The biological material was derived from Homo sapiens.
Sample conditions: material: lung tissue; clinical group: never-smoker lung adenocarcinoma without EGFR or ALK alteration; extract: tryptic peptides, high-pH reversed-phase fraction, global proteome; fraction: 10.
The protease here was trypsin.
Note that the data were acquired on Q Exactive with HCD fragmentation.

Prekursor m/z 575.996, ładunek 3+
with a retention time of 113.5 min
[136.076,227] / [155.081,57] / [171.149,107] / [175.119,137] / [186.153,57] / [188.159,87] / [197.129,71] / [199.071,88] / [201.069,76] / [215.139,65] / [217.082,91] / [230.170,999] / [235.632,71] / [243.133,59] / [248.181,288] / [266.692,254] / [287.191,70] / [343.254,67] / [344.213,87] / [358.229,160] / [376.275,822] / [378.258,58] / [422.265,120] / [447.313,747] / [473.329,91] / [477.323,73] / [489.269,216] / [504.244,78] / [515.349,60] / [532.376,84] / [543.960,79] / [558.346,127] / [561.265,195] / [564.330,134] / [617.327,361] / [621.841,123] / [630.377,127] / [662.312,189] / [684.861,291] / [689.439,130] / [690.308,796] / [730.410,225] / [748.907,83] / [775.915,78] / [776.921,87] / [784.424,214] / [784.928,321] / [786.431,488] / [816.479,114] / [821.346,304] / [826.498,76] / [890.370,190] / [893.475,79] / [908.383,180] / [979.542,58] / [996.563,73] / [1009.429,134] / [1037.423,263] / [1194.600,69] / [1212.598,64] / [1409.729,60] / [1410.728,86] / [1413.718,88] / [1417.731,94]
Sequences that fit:
  (tmt)-GAMQLYSVDRK(tmt) | confident
Molecular formula: C70[13C]8H130N18[15N]2O21S
Calculated monoisotopic mass: 1724.9649 Da
Explained intensity: 35%
Cleavages seen: 8 of 10
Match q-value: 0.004
Peptide ends: one end was not made by the enzyme
Order taken from the database: S7-D9
Fragment assignments: 230.17 (intact tag), 376.28 (y1), 617.33 (b4), 266.69 (y2++), 136.08 (imm(Y)), 730.41 (b5), 489.27 (b3), 358.23 (b2), 630.38 (y3-NH3), 816.48 (y5-NH3), 532.38 (y2), 893.48 (b6), 996.56 (y6), 287.19 (b1), 1194.60 (b9), 515.35 (y2-NH3), 979.54 (y6-NH3)